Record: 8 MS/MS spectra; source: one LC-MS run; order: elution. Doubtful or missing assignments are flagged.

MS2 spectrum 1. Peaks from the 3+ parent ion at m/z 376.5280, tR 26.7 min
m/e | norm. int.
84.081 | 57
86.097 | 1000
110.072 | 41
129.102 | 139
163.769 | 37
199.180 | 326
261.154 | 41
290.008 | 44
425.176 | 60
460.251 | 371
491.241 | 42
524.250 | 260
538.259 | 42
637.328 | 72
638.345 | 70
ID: HTDAIVTENK
Chance of being right: 0.90
Calculated monoisotopic mass: 1126.5619 Da
Mass error: +0.3 ppm
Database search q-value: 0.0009
Organism: Saccharomyces cerevisiae
Order taken from the database: H1-A4, T7-E8, N9-K10
Peaks accounted for: 84.081 imm(K-NH3), 86.097 imm(L/I), 110.072 imm(H), 129.102 y1-H2O, 261.154 y2, 425.176 b4, 491.241 y4, 538.259 b5, 637.328 b6

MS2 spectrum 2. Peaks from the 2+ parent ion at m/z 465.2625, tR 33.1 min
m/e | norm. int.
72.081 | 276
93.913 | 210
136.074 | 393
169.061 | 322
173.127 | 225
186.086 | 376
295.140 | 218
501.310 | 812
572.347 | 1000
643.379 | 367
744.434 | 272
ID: GQTAAGVAVR
Chance of being right: 0.90
Calculated monoisotopic mass: 928.5090 Da
Mass error: +1.5 ppm
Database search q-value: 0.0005
Organism: Saccharomyces cerevisiae
Order taken from the database: G1-Q2, G6-R10
Peaks accounted for: 72.081 imm(V), 169.061 b2-NH3, 186.086 b2, 501.310 y5, 572.347 y6, 643.379 y7, 744.434 y8

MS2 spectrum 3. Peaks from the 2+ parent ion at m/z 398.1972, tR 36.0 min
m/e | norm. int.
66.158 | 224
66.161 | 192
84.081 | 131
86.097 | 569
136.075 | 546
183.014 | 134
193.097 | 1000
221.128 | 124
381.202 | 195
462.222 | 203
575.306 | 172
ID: GYLGEEK
Chance of being right: 0.90
Calculated monoisotopic mass: 794.3810 Da
Mass error: -1.5 ppm
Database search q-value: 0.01
Organism: Saccharomyces cerevisiae
Order taken from the database: G1-Y2, G4-K7
Peaks accounted for: 84.081 imm(K-NH3), 86.097 imm(L/I), 136.075 imm(Y), 193.097 a2, 462.222 y4, 575.306 y5

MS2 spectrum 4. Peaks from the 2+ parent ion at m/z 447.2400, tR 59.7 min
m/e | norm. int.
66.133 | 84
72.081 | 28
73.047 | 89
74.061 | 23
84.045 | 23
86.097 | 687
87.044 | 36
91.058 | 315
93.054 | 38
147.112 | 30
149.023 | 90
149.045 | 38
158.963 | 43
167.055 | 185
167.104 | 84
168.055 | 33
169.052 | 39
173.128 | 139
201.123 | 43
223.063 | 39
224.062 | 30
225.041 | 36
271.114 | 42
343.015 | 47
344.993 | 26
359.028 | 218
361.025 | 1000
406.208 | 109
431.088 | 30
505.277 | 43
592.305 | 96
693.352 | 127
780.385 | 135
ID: ISTPYNAK
Chance of being right: 0.70
Alternatives: something unlisted 0.30
Peaks accounted for: 74.061 imm(T), 86.097 imm(L/I), 147.112 y1, 173.128 a2, 201.123 b2, 592.305 y5, 693.352 y6, 780.385 y7

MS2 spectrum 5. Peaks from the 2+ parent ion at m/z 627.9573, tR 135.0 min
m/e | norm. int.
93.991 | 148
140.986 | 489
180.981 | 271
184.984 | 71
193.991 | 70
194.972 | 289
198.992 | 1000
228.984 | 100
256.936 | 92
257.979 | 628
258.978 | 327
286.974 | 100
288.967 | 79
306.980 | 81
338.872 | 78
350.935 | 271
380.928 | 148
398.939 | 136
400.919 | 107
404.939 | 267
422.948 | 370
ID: no reliable match

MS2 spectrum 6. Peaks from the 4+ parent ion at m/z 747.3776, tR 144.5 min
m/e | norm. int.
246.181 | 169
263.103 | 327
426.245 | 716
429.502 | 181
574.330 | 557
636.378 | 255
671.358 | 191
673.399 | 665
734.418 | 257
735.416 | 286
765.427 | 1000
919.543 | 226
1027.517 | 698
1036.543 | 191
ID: RAPTPLEFDIYNNDHFHFVVAGASLR
Chance of being right: 0.90
Calculated monoisotopic mass: 2985.4886 Da
Mass error: -2.4 ppm
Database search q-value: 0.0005
Organism: Saccharomyces cerevisiae
Order taken from the database: R1-T4, P5-L6, F8-D9, I10-H17, F18-V19, A21-R26
Peaks accounted for: 263.103 internal FD, 426.245 b4, 574.330 y6, 636.378 b6, 673.399 y7, 765.427 b7, 919.543 y9, 1027.517 b9

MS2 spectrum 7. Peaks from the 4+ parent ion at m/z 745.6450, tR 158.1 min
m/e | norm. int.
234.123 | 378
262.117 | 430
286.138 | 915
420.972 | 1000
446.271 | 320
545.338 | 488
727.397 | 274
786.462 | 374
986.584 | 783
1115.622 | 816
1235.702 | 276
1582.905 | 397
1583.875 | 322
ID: GEVVYNAEADVHLPHLTVFETLVTVAR
Chance of being right: 0.60
Alternatives: something unlisted 0.40
Peaks accounted for: 286.138 b3, 446.271 y4, 545.338 y5, 1235.702 y11, 1582.905 y14

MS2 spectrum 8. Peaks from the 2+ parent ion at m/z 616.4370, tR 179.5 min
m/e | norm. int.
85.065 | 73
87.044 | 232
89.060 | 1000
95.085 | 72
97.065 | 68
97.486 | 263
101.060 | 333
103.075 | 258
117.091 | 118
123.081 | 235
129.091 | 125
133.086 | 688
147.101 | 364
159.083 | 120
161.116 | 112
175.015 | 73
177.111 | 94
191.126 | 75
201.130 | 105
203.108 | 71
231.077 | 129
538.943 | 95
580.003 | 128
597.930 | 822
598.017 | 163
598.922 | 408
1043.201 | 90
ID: no confident match

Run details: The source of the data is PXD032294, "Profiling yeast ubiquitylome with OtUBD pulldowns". Sample: Saccharomyces cerevisiae. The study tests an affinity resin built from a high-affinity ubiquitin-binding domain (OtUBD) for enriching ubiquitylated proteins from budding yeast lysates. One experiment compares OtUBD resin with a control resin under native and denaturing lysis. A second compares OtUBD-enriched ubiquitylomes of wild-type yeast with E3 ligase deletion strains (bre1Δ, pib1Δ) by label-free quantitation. The proteins underwent trypsin digestion. Acquisition was done on Q Exactive.